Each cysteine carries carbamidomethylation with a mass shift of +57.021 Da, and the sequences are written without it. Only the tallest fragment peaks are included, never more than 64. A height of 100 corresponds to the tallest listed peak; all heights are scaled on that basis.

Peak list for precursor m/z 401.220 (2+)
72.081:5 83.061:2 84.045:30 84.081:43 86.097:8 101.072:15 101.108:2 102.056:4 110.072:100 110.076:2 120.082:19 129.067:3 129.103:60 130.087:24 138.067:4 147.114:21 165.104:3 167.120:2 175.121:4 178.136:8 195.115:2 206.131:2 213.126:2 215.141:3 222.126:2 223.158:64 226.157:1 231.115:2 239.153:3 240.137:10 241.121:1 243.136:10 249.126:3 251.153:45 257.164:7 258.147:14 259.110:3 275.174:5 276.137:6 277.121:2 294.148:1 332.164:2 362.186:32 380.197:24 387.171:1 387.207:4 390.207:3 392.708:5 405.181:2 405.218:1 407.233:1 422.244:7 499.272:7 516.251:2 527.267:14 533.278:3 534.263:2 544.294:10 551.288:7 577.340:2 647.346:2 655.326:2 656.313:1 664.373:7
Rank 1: HFEIGAK
How sure: 70%
Lower-ranked matches: something else (prob. 30%)
Precursor neutral mass: 800.425 Da
Annotation: imm E-H2O 84.045 | imm K-NH3 84.081 | imm L/I 86.097 | imm K 101.108 | imm E 102.056 | imm H 110.072 | imm F 120.082 | y1-H2O 129.103 | y1-NH3 130.087 | y1 147.114 | y3-H2O 257.164 | y3-NH3 258.147 | y3 275.174 | int. FEI 390.207 | p-NH3²⁺ 392.708 | a4 499.272 | b4 527.267 | y6-NH3 647.346 | b6 655.326 | y6 664.373

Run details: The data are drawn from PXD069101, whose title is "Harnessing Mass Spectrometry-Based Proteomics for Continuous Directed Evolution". Taxon: Saccharomyces cerevisiae. Conditions of this sample: method: nano C18 LC, Orbitrap Fusion DDA, label-free. Digested with trypsin. Spectra were acquired by HCD fragmentation.